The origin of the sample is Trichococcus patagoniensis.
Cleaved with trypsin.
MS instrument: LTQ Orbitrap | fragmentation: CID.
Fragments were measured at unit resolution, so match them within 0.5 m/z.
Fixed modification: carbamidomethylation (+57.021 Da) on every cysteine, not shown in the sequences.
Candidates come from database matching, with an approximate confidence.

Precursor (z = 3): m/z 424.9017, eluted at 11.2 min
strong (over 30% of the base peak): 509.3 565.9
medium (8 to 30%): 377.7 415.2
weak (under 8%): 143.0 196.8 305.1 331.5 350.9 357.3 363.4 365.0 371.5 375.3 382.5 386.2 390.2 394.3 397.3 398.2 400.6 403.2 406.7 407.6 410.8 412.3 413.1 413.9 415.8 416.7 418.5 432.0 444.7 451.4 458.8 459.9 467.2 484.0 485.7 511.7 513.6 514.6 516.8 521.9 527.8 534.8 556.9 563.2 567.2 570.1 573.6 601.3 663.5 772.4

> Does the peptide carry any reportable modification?
No reportable modification.

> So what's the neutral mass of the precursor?
1271.683 Da, where the mass equals 3 times (m/z − 1.00728).

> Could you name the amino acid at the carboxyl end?
Lysine (K)

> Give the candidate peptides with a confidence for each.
{"AAITEAREQGVK": "high, 99%"}

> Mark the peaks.
143.0 is b2, 377.7 is y10 3+, 394.3 is y7 2+, 458.8 is y8 2+, 485.7 is b9 2+, 509.3 is y9 2+, 556.9 is y10-H2O 2+, 565.9 is y10 2+, 601.3 is y11 2+